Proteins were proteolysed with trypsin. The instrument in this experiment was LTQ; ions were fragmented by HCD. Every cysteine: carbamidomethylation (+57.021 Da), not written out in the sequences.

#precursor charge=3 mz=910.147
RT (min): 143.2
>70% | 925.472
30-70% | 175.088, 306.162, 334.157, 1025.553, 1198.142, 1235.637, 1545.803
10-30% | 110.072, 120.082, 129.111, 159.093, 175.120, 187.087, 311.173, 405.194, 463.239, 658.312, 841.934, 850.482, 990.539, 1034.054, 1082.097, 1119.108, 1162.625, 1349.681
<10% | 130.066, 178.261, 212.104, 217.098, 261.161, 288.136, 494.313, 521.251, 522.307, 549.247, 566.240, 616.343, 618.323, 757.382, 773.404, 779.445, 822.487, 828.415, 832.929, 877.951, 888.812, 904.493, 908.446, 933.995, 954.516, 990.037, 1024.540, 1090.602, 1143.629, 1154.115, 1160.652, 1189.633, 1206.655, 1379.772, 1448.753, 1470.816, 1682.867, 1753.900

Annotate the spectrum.
y1	175.120
y4	521.251
y5	658.312
y6	757.382
y7	828.415
y8	925.472
y8++	463.239
y9	1024.540
y11	1235.637
y11++	618.323
y12	1349.681
y13	1448.753
y14	1545.803
y14++	773.404
y15	1682.867
y15++	841.934
y16	1753.900
y17++	933.995
y18++	990.539
y19++	1034.054
y20++	1090.602
y21++	1119.108
y22++	1162.625
y23++	1198.142
b2	334.157
b3	405.194
b5	549.247
y8-NH3	908.446
y15-H2O++	832.929
y22-NH3++	1154.115
y23-NH3++	1189.633
a2	306.162
int(NP)	212.104
int(PVN)	311.173
imm H	110.072
imm F	120.082
imm W	159.093

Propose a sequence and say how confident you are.
FWASGISLIAHPVNPNVPAVHMNTR (very strong, 99%)

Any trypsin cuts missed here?
No.

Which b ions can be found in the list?
b2, b3 and b5.

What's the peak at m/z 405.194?
At m/z 405.194: b3, corresponding to the first 3 residues (FWA), charge 1+.